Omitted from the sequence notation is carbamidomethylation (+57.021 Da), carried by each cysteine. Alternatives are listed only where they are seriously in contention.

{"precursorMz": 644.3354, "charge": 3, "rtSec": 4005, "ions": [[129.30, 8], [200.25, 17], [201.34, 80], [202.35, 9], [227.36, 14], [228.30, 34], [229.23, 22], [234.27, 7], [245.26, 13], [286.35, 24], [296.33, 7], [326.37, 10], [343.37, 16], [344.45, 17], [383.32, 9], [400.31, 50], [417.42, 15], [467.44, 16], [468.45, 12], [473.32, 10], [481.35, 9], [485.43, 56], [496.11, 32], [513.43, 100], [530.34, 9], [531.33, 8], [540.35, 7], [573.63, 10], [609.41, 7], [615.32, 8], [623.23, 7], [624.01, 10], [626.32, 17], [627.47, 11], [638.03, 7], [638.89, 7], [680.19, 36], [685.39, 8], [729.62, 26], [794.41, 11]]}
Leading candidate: DLDEVLQTHSVFVNVSK selected as M+1 (25%); DLDEVLQTHSVFVN(+0.98)VSK (5%); something else (70%)
Observed mass: 1929.984 Da (M+1 peak)
Interpreted peaks (top candidate): y2 at 234.27; y12^2 at 680.19; y13^2 at 729.62; y14^2 at 794.41; b4 at 473.32; b6 at 685.39; b3-H2O at 326.37; a2 at 201.34

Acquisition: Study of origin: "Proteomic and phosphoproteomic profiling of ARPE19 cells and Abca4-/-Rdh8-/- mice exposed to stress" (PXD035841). Organisms in this study: Homo sapiens and Mus musculus. Proteins were proteolysed with trypsin. Recorded with HCD fragmentation (instrument: Orbitrap Fusion Lumos). MS2 resolution: low (0.5 m/z tolerance).